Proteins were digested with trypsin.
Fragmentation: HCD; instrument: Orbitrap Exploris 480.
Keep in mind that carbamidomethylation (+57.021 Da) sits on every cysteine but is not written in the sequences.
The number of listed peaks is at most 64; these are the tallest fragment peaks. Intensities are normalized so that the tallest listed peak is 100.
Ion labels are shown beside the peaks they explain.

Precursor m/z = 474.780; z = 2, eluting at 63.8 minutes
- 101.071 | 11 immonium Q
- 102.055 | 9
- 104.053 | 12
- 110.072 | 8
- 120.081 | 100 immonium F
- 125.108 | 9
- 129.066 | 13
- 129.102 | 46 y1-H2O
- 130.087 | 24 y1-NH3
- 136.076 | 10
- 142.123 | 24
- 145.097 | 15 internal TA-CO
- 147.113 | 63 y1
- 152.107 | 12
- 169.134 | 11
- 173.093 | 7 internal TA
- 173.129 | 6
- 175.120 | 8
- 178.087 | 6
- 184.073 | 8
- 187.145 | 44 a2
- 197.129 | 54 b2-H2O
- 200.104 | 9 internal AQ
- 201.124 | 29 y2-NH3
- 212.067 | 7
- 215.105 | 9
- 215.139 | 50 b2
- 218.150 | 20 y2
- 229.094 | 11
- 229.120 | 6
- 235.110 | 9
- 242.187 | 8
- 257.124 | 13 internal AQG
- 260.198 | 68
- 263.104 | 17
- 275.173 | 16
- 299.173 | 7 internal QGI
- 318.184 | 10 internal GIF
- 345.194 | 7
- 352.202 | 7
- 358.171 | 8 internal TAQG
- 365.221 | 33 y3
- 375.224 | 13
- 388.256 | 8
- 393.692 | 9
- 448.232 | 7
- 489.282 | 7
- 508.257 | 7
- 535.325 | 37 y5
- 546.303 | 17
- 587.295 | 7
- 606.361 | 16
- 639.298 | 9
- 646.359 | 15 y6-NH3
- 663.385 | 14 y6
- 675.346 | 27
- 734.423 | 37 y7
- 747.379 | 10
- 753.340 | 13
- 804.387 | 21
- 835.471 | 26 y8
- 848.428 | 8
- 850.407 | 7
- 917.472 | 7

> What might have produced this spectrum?
LTAQGIFAK
Certainty: near certain
Other candidates: none close
Likely interfering peptide: EIFDLEEGDRAK (3+), giving 489.282 (y4) | 546.303 (y5) | 675.346 (y6) | 804.387 (y7) | 917.472 (y8)